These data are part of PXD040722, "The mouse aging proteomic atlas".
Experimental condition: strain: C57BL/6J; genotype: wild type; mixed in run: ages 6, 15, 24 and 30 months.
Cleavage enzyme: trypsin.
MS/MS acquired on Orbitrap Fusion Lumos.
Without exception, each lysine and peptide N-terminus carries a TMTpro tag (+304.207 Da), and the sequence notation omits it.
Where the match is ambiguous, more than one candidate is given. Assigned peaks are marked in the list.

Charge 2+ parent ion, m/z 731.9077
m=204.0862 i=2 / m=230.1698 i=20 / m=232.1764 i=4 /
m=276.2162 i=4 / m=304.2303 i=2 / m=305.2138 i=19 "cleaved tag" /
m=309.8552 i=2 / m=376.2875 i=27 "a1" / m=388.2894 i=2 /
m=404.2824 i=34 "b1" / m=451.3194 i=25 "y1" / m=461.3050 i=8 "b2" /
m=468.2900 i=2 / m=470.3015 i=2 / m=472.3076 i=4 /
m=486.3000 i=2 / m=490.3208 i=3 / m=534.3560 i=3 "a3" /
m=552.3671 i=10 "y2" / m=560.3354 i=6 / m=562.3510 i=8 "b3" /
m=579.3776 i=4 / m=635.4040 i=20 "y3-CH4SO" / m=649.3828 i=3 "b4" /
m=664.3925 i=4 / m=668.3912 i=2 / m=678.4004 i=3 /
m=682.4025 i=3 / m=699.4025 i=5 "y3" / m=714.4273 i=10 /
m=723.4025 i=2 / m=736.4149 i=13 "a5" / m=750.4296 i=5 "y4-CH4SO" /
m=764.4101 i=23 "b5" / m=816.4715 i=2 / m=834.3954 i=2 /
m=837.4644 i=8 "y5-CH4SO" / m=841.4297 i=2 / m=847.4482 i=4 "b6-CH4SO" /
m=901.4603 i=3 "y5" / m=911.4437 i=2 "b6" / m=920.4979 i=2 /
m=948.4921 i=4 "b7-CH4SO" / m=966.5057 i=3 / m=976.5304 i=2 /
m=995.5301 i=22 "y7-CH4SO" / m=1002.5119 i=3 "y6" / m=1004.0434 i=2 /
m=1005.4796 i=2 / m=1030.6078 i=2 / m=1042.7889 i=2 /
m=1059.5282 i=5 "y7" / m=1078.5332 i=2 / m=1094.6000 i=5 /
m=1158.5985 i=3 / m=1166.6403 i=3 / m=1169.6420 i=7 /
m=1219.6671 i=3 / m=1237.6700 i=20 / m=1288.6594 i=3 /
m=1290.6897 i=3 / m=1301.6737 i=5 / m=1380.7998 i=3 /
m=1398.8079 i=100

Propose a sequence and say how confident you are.
VGTSDM[Oxidation]TK
Reliability: firm

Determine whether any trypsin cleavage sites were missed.
Missed cleavages: none.

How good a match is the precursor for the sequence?
Referenced to the computed m/z of 731.9070, the error is +1.0 ppm.